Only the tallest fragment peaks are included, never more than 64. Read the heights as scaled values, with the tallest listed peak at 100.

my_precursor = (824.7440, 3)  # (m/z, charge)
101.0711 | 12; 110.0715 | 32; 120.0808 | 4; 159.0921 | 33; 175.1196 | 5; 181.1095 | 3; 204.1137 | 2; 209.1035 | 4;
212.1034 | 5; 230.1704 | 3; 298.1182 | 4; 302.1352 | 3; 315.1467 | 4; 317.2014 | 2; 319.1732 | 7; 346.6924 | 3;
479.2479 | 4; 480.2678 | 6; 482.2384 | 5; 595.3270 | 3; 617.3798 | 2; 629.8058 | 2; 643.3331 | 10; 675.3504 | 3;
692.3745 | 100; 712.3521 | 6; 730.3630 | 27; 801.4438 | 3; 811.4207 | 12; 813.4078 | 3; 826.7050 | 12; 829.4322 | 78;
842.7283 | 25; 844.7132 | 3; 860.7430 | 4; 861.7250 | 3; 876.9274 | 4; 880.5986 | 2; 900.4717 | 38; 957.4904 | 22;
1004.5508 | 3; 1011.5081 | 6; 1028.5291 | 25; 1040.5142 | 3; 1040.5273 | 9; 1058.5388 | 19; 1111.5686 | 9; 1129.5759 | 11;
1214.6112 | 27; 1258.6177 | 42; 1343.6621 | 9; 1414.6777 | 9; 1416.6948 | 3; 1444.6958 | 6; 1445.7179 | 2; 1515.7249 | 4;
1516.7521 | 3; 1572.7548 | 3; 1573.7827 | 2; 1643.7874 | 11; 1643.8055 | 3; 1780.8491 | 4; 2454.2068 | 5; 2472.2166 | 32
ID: [TMT6plex]-SYYSVQTAEWQAHPLYGSR
Assignment confidence: firm
Modified residues: a TMT 6/10/11-plex tag on the N-terminus; Elemental formula: C110[13C]4H163N28[15N]O33; Theoretical neutral mass: 2471.2073 Da; Mass error: +1.2 ppm; Cleavages seen: 17 of 18; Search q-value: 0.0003; From protein: Prenylcysteine oxidase 1-like (Pcyox1l, Q8C7K6); Organism: Mus musculus; Precursor neutral mass: 2471.210 Da; Residues the ladder does not order: G17-S18
Assignments:
692.3745	y6
829.4322	b5
1258.6177	b9
900.4717	y8
159.0921	imm. W
110.0715	imm. H
2472.2166	parent
730.3630	b4
1214.6112	y10
1028.5291	y9
957.4904	b6
1058.5388	b7
101.0711	imm. Q
811.4207	b5-H2O
1129.5759	b8
1643.7874	b12
643.3331	b3
1111.5686	b8-H2O
1040.5273	b7-H2O
1343.6621	y11
1414.6777	y12
319.1732	y3
1011.5081	y9-NH3
480.2678	b2
1444.6958	b10
712.3521	b4-H2O
482.2384	y4
175.1196	y1
1780.8491	b13
1515.7249	y13
315.1467	int WQ
209.1035	int AH
230.1704	intact tag
1572.7548	b11
595.3270	y5
302.1352	int TAE
181.1095	int AH-CO
675.3504	y6-NH3
1416.6948	a10
346.6924	y6^2+
317.2014	b1

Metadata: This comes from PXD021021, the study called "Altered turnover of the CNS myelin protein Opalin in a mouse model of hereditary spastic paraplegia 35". Sample source (organism): Mus musculus. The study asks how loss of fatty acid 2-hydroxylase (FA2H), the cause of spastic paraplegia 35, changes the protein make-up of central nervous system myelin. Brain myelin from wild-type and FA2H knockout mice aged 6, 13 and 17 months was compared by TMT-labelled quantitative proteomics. Sample conditions: material: brain myelin; mixed conditions: wild type and FA2H knockout at 6, 13 and 17 months. The digest was prepared with trypsin. Run on LTQ Orbitrap Velos. These are deconvoluted peaks, so an ion of higher charge, the precursor included, can appear at its 1+ m/z.